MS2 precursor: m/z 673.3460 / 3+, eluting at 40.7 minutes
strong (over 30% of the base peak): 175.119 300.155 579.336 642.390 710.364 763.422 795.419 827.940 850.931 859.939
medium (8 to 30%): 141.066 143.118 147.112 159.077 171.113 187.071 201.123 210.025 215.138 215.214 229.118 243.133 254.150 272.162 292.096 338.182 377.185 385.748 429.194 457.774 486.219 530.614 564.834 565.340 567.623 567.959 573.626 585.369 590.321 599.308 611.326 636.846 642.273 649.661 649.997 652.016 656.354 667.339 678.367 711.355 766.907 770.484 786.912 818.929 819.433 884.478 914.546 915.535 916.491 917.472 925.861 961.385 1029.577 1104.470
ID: ADIEGIM[Oxidation]DKDGSKGPTLVR (0.99)
Molecular formula: C84H144N24O31S | Theoretical neutral mass: 2017.0150 Da | Mass error: +0.6 ppm | Share of listed intensity explained: 77% | Taxon: Ectocarpus siliculosus | Observed mass: 2017.016 Da | Order taken from the database: G11-S12, P15-V18
Peak identities: y15(2+) (795.419), y16(2+) (859.939), y6 (642.390), y15-CH4SO(2+) (763.422), y16-CH4SO(2+) (827.940), y13(2+) (710.364), y1 (175.119), b3 (300.155), y16-H2O(2+) (850.931), y11(2+) (579.336), y10 (1029.577), y5 (585.369), y9(2+) (457.774), b2 (187.071), y13-CH4SO(2+) (678.367), DI-CO internal (201.123), y17(3+) (611.326), y9 (914.546), precursor-CH4SO(3+) (652.016), IE internal (243.133), a2 (159.077), y12(2+) (636.846), y14(2+) (766.907), y18(3+) 13C (649.997), precursor-H2O(3+) (667.339), y17(2+) (916.491), TL internal (215.138), DI internal (229.118), y16(3+) (573.626), GI internal (171.113), b4 (429.194), GI-CO internal (143.118), y18(3+) (649.661), a3 (272.162), y7(2+) (385.748), b5 (486.219), y15-NH3(2+) (786.912), b6 (599.308), y7 (770.484), y17-CH4SO(2+) (884.478)

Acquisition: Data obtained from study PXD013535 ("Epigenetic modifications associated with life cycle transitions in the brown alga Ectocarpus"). Taxonomy: Ectocarpus siliculosus. Sample conditions: strain: Ec32; material: histones from isolated nuclei; extract: acid-extracted histones, SDS-PAGE gel band, protease digest. The proteins were cleaved with trypsin. Recorded with HCD fragmentation (instrument: Q Exactive HF-X).